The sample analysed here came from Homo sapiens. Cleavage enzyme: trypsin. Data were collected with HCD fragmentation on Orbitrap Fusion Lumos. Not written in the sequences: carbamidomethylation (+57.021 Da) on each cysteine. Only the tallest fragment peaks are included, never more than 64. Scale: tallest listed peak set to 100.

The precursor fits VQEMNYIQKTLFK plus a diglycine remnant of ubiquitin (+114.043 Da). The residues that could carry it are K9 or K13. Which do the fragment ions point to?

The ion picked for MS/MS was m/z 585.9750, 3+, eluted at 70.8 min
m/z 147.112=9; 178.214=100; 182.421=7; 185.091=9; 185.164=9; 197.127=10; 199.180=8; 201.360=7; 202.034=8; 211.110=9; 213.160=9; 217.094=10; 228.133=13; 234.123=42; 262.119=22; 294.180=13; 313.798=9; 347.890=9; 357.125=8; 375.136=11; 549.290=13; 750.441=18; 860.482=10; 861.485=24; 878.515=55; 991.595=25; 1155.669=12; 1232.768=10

y1 at 147.112 and y2 at 294.180 can be matched with the modification on K9, but not with it on K13. Site assignment: K9 (VQEMNYIQK[GG]TLFK).

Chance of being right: 99%
Peak identities:
147.112  y1
211.110  b2-NH3
228.133  b2
294.180  y2
750.441  y5
861.485  y6-NH3
878.515  y6
991.595  y7